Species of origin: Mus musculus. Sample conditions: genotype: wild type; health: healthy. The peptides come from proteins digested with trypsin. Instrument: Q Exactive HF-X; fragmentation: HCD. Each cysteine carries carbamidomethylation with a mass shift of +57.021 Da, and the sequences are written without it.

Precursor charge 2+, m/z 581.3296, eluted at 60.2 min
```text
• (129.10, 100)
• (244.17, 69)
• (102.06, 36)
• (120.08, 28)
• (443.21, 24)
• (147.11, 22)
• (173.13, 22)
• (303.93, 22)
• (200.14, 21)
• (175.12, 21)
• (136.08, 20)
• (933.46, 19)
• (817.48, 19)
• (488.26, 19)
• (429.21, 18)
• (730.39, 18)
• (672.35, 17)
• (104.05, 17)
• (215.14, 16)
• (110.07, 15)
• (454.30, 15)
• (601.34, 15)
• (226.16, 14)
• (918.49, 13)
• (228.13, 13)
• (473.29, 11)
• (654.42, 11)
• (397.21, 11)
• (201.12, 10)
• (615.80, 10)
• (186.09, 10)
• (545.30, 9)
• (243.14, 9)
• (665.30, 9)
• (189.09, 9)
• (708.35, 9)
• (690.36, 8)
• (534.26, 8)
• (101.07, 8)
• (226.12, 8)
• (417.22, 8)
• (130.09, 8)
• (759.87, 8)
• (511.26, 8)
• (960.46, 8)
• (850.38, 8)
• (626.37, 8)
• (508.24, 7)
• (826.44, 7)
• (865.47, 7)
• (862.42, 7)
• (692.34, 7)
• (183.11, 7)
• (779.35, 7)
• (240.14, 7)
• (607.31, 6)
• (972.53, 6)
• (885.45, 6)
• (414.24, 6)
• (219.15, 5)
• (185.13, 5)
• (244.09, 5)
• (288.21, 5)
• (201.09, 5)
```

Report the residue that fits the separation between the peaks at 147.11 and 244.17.
Spacing 97.06 -> proline (P), residue mass 97.05.

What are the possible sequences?
1. SEKYSIPIPK, almost certain

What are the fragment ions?
102.06 [imm. E] | 129.10 [y1-18] | 130.09 [y1-17] | 136.08 [imm. Y] | 147.11 [y1] | 189.09 [a2] | 226.16 [y2-18] | 244.17 [y2] | 454.30 [y4] | 473.29 [y8^2] | 508.24 [b4] | 654.42 [y6] | 708.35 [b6] | 817.48 [y7] | 918.49 [b8]

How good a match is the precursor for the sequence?
The m/z should be 581.3293 in theory, so the error is +0.4 ppm.

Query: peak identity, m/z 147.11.
m/z 147.11, ion y1, the last residue (K), charge 1+.